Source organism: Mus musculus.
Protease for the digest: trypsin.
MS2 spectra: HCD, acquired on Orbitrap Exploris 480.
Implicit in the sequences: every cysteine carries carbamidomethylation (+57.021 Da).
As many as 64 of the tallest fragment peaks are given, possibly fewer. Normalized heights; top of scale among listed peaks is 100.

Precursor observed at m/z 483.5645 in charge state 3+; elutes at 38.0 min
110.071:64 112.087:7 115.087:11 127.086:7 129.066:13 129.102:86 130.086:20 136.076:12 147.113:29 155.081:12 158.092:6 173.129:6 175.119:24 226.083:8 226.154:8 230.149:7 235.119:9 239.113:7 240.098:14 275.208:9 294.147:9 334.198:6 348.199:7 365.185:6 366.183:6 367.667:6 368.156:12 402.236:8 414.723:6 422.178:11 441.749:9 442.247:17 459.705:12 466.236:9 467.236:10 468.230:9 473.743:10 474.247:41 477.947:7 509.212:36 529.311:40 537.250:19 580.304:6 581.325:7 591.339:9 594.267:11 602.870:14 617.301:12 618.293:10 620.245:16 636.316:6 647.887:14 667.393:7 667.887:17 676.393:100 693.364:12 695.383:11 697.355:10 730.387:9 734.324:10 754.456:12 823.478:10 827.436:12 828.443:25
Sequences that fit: {"ENIKTEPQSSCR": 0.90}
PTMs: only the fixed ones; Explained intensity: 13%; Source protein: Putative E3 ubiquitin-protein ligase UBR7 (Ubr7, Q8BU04); Residues: 276-287; Precursor neutral mass: 1447.672 Da
Peak assignments: immonium R-NH3 112.087; y1-NH3 158.092; y1 175.119; b2-H2O 226.083; y6++ 367.667; y3 422.178; y4 509.212; y5-NH3 620.245; b6-H2O 697.355; y6 734.324